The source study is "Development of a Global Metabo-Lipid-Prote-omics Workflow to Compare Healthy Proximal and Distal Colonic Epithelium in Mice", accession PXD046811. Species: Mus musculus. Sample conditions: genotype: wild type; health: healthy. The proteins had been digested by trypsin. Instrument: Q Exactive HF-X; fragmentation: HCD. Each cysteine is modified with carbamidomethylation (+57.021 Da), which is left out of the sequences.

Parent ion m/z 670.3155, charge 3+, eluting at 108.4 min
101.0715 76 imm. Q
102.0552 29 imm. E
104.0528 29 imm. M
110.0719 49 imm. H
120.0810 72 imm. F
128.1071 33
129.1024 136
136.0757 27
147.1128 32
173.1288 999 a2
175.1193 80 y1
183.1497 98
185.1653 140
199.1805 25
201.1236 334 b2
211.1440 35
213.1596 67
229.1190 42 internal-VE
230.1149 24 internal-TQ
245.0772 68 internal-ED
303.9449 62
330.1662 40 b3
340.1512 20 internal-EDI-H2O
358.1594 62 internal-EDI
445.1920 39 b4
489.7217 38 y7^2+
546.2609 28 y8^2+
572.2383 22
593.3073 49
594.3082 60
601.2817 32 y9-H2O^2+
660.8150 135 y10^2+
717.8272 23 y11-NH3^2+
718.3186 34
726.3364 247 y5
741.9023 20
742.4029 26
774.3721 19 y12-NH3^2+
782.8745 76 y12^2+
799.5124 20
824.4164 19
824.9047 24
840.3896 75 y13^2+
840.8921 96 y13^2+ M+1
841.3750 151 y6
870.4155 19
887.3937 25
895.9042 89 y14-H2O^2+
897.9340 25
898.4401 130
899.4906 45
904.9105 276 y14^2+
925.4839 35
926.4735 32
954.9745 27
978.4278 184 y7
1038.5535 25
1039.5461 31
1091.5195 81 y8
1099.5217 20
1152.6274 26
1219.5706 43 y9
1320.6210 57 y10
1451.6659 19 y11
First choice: TVEDIMTQLHDCFMIR
Confidence: high, 99%
Competing matches: none close
Modifications: only the fixed ones
Formula: C85H137N23O27S3
Share of listed intensity explained: 73%
Bonds covered: 11 of 15
Protein: Metal transporter CNNM4 (Cnnm4, Q69ZF7)
Residues whose order the peaks leave open: T1-V2, C12-I15